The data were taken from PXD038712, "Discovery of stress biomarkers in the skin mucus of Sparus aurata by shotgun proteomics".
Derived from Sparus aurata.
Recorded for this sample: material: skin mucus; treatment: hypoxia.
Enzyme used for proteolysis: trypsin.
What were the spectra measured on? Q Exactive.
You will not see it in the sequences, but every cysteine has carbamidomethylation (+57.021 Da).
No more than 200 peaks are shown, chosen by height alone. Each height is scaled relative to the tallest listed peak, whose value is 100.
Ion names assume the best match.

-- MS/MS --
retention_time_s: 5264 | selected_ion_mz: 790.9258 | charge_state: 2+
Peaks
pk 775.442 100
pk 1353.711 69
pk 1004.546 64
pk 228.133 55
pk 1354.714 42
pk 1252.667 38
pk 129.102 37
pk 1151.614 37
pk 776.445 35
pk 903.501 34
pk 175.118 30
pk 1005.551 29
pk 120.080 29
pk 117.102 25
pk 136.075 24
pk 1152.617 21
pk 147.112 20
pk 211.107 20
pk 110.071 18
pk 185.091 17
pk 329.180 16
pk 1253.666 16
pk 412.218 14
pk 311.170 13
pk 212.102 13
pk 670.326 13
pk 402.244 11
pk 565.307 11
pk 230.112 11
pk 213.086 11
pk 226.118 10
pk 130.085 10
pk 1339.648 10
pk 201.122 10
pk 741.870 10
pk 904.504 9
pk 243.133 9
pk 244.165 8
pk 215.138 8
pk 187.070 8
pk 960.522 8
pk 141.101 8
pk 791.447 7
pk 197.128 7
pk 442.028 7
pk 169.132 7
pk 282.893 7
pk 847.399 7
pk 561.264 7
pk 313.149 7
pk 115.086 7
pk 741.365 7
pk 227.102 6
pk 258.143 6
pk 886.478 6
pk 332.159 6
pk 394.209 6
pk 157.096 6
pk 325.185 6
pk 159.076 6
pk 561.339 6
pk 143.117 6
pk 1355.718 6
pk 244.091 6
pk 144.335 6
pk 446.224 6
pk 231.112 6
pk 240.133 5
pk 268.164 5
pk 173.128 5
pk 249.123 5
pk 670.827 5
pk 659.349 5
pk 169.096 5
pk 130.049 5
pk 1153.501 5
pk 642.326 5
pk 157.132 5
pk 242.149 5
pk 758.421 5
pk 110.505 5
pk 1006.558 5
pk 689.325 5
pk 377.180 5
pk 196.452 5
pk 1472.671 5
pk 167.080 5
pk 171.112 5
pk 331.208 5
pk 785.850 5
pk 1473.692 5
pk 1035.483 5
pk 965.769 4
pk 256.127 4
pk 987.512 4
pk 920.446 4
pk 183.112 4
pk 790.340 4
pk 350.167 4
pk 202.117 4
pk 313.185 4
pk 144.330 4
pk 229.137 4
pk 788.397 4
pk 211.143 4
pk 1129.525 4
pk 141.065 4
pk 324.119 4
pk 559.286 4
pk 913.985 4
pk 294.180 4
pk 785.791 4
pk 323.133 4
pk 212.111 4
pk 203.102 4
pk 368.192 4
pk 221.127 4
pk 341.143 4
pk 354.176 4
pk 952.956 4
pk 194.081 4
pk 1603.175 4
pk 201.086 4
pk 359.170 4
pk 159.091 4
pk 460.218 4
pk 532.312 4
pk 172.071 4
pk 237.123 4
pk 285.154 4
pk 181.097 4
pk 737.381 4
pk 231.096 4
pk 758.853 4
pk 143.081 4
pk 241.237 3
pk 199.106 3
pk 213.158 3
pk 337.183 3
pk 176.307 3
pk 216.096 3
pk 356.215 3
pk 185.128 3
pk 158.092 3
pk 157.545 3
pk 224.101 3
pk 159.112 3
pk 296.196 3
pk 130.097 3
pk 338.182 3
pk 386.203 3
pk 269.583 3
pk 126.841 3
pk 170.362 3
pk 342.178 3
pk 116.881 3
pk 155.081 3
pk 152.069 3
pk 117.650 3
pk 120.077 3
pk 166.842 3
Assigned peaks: 775.442 [y7] | 1353.711 [y12] | 1004.546 [y9] | 228.133 [b2] | 1354.714 [y12 isotope] | 1252.667 [y11] | 129.102 [int(GV-CO)] | 1151.614 [y10] | 776.445 [y7 isotope] | 903.501 [y8] | 175.118 [y1] | 1005.551 [y9 isotope] | 120.080 [Imm-F] | 136.075 [Imm-Y] | 1152.617 [y10 isotope] | 211.107 [b2-NH3] | 185.091 [int(TT-H2O)] | 329.180 [b3] | 1253.666 [y11 isotope] | 412.218 [b4-H2O] | 311.170 [b3-H2O] | 212.102 [int(QT-H2O)] | 402.244 [y4] | 565.307 [y5] | 230.112 [int(QT)] | 226.118 [int(QP)] | 904.504 [y8 isotope] | 886.478 [y8-NH3] | 332.159 [int(TTF-H2O)] | 157.096 [int(GV)] | 1355.718 [y12 2nd isotope] | 231.112 [int(TF-H2O)] | 249.123 [int(TF)] | 758.421 [y7-NH3] | 1006.558 [y9 2nd isotope] | 377.180 [int(FTQ)] | 331.208 [y3] | 987.512 [y9-NH3] | 350.167 [int(TTF)] | 202.117 [int(QT-CO)] | 229.137 [b2 isotope] | 788.397 [b7-H2O] | 211.143 [int(PL)] | 559.286 [b5-H2O] | 212.111 [b2-NH3 isotope] | 203.102 [int(TT)] | 221.127 [int(TF-CO)] | 359.170 [int(FTQ-H2O)] | 158.092 [y1-NH3]
Best hit: VQTTFTQPLYAGVR, 0.99
Mods: none; Backbone bonds with an ion: 10 of 13; Measured neutral mass: 1579.837 Da; Order not fixed by the main ion series: V1-Q2, P8-L9, G12-V13